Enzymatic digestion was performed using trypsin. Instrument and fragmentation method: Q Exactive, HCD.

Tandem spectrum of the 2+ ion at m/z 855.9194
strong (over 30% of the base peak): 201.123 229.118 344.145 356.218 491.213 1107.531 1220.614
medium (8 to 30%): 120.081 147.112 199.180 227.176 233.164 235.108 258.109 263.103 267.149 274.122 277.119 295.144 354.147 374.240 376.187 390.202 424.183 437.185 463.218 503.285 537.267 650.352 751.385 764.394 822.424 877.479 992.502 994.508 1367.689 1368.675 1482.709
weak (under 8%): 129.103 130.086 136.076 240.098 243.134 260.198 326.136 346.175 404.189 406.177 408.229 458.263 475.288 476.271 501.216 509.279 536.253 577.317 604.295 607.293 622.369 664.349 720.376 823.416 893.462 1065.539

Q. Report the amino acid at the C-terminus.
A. Residue: lysine (K).

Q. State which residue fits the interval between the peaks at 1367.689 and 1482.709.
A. A gap of 115.020 fits aspartate (D), residue mass 115.027.

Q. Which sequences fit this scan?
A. DIDFLDDLNFENIK
Estimated probability: 99%

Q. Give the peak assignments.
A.
y1 147.112
y2 260.198
y3 374.240
y4 503.285
y5 650.352
y6 764.394
y7 877.479
y8 992.502
y9 1107.531
y10 1220.614
y11 1367.689
y12 1482.709
b2 229.118
b3 344.145
b4 491.213
b5 604.295
y1-18 129.103
y1-17 130.086
b3-18 326.136
a2 201.123
a4 463.218
int DF-28 235.108
int DF 263.103
int FE 277.119
int IDF 376.187
F immonium 120.081

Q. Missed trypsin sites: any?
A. Missed sites: 0.

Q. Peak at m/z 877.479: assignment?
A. m/z: 877.479 | Ion: y7 | Description: the last 7 residues (LNFENIK), charge 1+

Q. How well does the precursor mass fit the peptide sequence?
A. Error +5.5 ppm vs. calculated m/z 855.9147.